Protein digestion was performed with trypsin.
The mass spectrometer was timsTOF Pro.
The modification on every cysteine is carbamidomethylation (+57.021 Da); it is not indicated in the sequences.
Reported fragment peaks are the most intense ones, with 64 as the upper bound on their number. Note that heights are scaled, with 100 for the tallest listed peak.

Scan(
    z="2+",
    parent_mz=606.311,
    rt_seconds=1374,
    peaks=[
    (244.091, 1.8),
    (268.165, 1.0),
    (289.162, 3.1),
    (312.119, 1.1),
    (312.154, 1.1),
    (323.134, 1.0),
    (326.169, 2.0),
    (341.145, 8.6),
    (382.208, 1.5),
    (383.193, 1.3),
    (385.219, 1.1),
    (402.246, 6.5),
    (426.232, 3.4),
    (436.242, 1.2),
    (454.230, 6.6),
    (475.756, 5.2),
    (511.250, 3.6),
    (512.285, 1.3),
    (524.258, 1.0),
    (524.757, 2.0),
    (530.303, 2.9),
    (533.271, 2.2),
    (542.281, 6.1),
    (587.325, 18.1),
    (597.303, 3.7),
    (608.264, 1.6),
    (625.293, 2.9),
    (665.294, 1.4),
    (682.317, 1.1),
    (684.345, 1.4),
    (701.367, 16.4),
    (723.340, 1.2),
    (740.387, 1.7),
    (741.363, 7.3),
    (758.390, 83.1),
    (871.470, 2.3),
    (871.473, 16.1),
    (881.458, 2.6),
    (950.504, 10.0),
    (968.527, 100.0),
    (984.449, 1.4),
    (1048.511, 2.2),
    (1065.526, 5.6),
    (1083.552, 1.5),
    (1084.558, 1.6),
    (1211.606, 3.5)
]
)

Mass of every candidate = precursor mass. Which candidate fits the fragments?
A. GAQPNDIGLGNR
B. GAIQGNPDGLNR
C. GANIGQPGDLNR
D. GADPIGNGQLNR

D, sequence GADPIGNGQLNR. Matched ions (b and y): 3 for A, 4 for B, 4 for C and 17 for D.

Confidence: secure, 99%
Ions assigned:
* 244.091 = b3
* 268.165 = internal-PIG
* 289.162 = y2
* 323.134 = b4-H2O
* 326.169 = internal-DPI
* 341.145 = b4
* 382.208 = internal-PIGN
* 383.193 = internal-DPIG
* 385.219 = y3-NH3
* 402.246 = y3
* 426.232 = a5
* 436.242 = y8++
* 454.230 = b5
* 511.250 = b6
* 530.303 = y4
* 533.271 = y10-H2O++
* 542.281 = y10++
* 587.325 = y5
* 597.303 = p-H2O++
* 608.264 = b7-NH3
* 625.293 = b7
* 665.294 = b8-NH3
* 682.317 = b8
* 684.345 = y6-NH3
* 701.367 = y6
* 741.363 = y7-NH3
* 758.390 = y7
* 871.473 = y8
* 968.527 = y9
* 1083.552 = y10
* 1084.558 = y10 isotope
* 1211.606 = p